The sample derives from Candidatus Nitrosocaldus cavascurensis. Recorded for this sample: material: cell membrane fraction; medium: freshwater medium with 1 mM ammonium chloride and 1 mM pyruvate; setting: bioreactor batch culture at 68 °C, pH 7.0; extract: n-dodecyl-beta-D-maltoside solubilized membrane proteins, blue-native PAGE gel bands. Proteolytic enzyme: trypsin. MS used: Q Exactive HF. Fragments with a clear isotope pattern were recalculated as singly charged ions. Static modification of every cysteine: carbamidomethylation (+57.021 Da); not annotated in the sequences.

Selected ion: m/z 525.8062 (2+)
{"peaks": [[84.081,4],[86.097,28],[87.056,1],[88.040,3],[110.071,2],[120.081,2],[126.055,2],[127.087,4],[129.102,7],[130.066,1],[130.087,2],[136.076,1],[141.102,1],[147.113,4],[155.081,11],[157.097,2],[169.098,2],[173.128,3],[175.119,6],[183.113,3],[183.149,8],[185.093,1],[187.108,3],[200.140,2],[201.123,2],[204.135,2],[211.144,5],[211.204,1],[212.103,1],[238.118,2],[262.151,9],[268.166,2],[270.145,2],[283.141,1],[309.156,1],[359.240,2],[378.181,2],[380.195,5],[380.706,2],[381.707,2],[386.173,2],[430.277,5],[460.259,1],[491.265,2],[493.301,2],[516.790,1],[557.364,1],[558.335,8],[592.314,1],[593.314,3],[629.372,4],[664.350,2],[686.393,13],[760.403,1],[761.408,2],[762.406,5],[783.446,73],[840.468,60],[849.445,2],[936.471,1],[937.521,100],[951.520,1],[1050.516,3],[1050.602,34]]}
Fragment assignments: 175.119 -> y1+ +R | 359.240 -> y3+ +AI | 430.277 -> y4+ +A | 558.335 -> y5+ +Q | 629.372 -> y6+ +A | 686.393 -> y7+ +G | 783.446 -> y8+ +P | 840.468 -> y9+ +G | 937.521 -> y10+ +P | 211.144 -> b2+ +IP | 268.166 -> b3+ +G | 183.149 -> a2+ | 1050.602 -> precursor+ | 127.087 -> int(PG-CO) | 155.081 -> int(PG) | 212.103 -> int(GPG) | 283.141 -> int(GPGA) | 309.156 -> int(PGPG) | 380.195 -> int(PGPGA) | 86.097 -> imm L/I
ID: IPGPGAQAAIR (very strong, 99%)
PTMs: none; Matched intensity: 78%; Bond coverage: 9 of 10; Protein match: Small ribosomal subunit protein uS11 (rps11p, A0A2K5AQ07); Location: 94-104; Order taken from the database: A9-I10